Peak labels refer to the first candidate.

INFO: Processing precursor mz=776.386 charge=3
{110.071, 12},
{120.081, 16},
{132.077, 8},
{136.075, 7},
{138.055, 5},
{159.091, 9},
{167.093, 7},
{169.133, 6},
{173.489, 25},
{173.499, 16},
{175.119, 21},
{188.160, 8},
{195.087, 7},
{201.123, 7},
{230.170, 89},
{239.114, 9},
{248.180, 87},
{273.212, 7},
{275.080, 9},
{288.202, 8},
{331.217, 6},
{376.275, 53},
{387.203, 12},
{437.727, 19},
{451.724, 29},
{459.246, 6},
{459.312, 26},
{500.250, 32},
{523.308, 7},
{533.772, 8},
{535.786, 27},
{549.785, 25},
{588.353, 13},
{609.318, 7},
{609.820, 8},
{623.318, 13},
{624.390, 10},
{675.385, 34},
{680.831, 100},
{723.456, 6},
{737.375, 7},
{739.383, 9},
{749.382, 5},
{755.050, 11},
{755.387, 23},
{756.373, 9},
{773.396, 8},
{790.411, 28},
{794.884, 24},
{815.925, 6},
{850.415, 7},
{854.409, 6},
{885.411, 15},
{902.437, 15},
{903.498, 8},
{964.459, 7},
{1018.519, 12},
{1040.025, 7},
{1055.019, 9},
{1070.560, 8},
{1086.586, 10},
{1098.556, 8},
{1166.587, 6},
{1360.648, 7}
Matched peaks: imm. F = 120.081 | whole tag = 230.170 | a1 = 331.217 | y1 = 376.275 | b4^2 = 387.203 | b5^2 = 451.724 | y2-CH4SO = 459.312 | b6^2 = 500.250 | y2 = 523.308 | b7^2 = 549.785 | y3-CH4SO = 588.353 | b8^2 = 623.318 | y4-CH4SO = 675.385 | b9^2 = 680.831 | b10^2 = 737.375 | y4 = 739.383 | p-CH4SO^3 = 755.050 | b4-H2O = 755.387 | b4-NH3 = 756.373 | b4 = 773.396 | y5-CH4SO = 790.411 | b11^2 = 794.884 | y5 = 854.409 | b5-NH3 = 885.411 | b5 = 902.437 | y6-CH4SO = 903.498 | y7-CH4SO = 1018.519 | a7 = 1070.560 | b7 = 1098.556 | b9 = 1360.648
Peptide: (tmt)-EREEEPVFDLDSEM(ox)K(tmt) (confidence 0.99)
Modifications: a TMT 6/10/11-plex tag on the N-terminus, oxidation on M14 and a TMT 6/10/11-plex tag on K15
Monoisotopic mass: 2326.1404 Da
Intensity explained: 62%
Bond coverage: 10 of 14
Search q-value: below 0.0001
Neutral mass: 2326.136 Da
Order taken from the database: E1-E4, S12-E13

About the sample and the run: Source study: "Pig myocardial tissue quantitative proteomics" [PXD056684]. The biological material was derived from Sus scrofa domesticus. Sample details: strain: Large White; material: myocardial tissue. Proteins were digested with trypsin. Tandem mass spectra were obtained on Orbitrap Fusion by means of HCD fragmentation.